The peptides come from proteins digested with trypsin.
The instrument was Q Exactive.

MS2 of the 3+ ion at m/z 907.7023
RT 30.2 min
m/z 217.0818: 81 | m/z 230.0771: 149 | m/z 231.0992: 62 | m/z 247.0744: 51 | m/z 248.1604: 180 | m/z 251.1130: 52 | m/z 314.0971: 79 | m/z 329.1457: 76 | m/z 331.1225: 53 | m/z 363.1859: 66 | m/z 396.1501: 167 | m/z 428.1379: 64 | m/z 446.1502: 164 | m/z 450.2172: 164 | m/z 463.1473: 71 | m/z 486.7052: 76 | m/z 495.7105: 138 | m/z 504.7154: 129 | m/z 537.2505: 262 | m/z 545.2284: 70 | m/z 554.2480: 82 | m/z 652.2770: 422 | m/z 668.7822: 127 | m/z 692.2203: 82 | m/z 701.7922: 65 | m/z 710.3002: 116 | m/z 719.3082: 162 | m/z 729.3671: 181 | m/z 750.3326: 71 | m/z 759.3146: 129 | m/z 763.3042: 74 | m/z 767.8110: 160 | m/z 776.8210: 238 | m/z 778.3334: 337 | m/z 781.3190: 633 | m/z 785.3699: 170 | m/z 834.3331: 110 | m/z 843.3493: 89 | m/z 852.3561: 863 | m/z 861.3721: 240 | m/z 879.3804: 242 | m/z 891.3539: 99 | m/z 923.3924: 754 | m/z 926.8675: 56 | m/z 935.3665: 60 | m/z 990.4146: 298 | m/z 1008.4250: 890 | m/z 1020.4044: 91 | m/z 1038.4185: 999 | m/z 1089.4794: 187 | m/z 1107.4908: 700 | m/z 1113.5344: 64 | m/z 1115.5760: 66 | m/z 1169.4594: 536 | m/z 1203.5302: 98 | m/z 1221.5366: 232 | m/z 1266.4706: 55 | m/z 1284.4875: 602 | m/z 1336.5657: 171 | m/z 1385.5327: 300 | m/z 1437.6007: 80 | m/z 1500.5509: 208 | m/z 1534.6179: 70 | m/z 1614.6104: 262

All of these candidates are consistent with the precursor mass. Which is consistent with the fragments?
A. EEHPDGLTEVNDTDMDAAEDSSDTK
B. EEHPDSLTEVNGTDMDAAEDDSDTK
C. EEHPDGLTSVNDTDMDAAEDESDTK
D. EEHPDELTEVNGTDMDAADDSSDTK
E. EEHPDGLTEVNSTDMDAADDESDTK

A, EEHPDGLTEVNDTDMDAAEDSSDTK.

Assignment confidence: near certain
Fragment ions: y2 = 248.1604 | y3 = 363.1859 | y4 = 450.2172 | y5 = 537.2505 | y6 = 652.2770 | y7 = 781.3190 | y8 = 852.3561 | y9 = 923.3924 | y10 = 1038.4185 | y11 = 1169.4594 | y12 = 1284.4875 | y13 = 1385.5327 | y14 = 1500.5509 | y15 = 1614.6104 | b3 = 396.1501 | b7 = 778.3334 | b8 = 879.3804 | b9 = 1008.4250 | b9(2+) = 504.7154 | b10 = 1107.4908 | b10(2+) = 554.2480 | b11 = 1221.5366 | b12 = 1336.5657 | b12(2+) = 668.7822 | b13 = 1437.6007 | b13(2+) = 719.3082 | b14(2+) = 776.8210 | b17(2+) = 935.3665 | y7-H2O = 763.3042 | y10-H2O = 1020.4044 | y12-H2O = 1266.4706 | b8-H2O = 861.3721 | b9-H2O = 990.4146 | b9-H2O(2+) = 495.7105 | b10-H2O = 1089.4794 | b11-H2O = 1203.5302 | b13-H2O(2+) = 710.3002 | b14-H2O = 1534.6179 | b14-H2O(2+) = 767.8110 | b17-NH3(2+) = 926.8675 | a2 = 231.0992 | int. DT = 217.0818 | int. ND = 230.0771 | int. DM = 247.0744 | int. VND = 329.1457 | int. NDT = 331.1225 | int. NDTD = 446.1502 | int. DTDM = 463.1473